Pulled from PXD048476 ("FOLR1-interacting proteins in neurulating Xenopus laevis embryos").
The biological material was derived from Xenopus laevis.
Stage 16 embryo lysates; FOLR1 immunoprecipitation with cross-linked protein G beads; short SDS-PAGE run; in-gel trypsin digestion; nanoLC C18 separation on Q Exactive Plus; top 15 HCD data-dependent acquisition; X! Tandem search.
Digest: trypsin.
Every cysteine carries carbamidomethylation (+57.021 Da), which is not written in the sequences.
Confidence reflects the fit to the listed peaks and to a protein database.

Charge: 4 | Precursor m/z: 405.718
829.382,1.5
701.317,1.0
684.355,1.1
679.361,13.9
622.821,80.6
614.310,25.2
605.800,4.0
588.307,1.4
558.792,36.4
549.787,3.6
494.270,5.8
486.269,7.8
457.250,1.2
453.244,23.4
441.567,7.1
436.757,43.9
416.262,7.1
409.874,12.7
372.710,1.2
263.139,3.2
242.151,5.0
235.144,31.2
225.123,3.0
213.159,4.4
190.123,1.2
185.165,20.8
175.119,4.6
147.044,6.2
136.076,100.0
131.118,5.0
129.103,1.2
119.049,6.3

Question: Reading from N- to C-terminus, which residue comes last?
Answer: The residue is arginine (R).

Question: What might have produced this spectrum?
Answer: YVIQEDKRGDQIR (99%)

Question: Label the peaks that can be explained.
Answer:
* 136.076 = imm(Y)
* 175.119 = y1
* 185.165 = internal VI-CO
* 213.159 = internal VI
* 235.144 = a2
* 242.151 = internal IQ
* 263.139 = b2
* 372.710 = y6^2+
* 416.262 = y3
* 436.757 = y7^2+
* 453.244 = y11^3+
* 457.250 = internal DKRG
* 486.269 = y12^3+
* 494.270 = y8^2+
* 549.787 = y9-H2O^2+
* 558.792 = y9^2+
* 588.307 = y5
* 614.310 = y10-NH3^2+
* 622.821 = y10^2+
* 679.361 = y11^2+

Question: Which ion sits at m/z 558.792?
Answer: m/z 558.792 = y9^2+; the last 9 residues (EDKRGDQIR), charge 2+.